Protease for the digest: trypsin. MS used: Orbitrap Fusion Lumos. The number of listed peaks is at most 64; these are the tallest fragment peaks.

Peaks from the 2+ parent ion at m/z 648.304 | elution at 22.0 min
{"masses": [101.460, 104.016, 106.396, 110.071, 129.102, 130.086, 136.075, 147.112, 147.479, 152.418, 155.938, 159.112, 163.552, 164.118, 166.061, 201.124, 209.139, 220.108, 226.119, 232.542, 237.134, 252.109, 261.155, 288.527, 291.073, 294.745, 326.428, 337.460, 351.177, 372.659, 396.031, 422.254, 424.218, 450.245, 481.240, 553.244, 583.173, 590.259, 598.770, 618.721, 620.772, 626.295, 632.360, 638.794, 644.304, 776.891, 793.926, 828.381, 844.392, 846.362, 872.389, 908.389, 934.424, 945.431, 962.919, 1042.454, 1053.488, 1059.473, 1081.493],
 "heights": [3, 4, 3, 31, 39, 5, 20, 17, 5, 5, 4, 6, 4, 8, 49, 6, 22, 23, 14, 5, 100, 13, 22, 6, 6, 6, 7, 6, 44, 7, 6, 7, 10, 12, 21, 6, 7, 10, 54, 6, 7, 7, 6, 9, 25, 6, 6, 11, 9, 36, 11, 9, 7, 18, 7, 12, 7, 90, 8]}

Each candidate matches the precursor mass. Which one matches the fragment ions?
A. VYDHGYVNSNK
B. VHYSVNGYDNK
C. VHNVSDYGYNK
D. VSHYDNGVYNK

Selected: C, VHNVSDYGYNK.

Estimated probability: 0.99
Fragment ions: [(147.112, "y1"), (261.155, "y2"), (424.218, "y3"), (481.240, "y4"), (644.304, "y5"), (846.362, "y7"), (945.431, "y8"), (1059.473, "y9"), (598.770, "y10²⁺"), (237.134, "b2"), (351.177, "b3"), (450.245, "b4"), (872.389, "b8"), (129.102, "y1-H2O"), (130.086, "y1-NH3"), (1042.454, "y9-NH3"), (590.259, "y10-NH3²⁺"), (209.139, "a2"), (422.254, "a4"), (844.392, "a8"), (252.109, "int(HN)"), (110.071, "imm. H"), (136.075, "imm. Y")]